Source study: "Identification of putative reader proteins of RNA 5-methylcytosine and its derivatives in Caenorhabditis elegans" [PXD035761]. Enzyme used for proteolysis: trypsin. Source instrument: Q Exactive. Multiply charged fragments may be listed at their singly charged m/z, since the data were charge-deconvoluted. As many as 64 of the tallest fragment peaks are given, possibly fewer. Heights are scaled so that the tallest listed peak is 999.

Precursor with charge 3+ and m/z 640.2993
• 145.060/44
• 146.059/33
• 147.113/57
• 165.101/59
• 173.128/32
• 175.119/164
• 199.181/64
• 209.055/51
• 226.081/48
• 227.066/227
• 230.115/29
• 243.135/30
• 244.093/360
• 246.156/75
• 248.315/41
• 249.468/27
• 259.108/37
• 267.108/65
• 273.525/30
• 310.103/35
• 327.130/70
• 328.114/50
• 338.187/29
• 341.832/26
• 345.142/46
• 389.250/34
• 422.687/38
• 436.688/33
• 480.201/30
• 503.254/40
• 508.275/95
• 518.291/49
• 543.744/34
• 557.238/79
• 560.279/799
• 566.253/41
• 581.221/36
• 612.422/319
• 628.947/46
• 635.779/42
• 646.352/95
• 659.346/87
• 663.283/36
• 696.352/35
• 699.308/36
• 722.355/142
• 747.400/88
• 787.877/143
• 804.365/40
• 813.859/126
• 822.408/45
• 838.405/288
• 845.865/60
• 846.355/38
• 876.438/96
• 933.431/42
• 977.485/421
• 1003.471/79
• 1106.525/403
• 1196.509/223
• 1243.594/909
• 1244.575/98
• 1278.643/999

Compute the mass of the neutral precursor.
1917.876 Da, where the mass equals 3 times (m/z − 1.00728).

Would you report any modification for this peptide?
None.

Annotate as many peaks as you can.
175.119  y1 +R
389.250  y3 +TL
518.291  y4 +E
646.352  y5 +Q
747.400  y6 +T
876.438  y7 +E
977.485  y8 +T
1106.525  y9 +E
1243.594  y10 +H
722.355  y12 2+ +SI
787.877  y13 2+ +M
838.405  y14 2+ +T
244.093  b2 +DQ
345.142  b3 +T
226.081  b2-H2O
227.066  b2-NH3
327.130  b3-H2O
328.114  b3-NH3
230.115  internal QT
267.108  internal HE

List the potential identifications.
DQTMSIHETETQETLR (0.99)

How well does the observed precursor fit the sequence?
Calculated m/z: 640.2985; error: +1.2 ppm.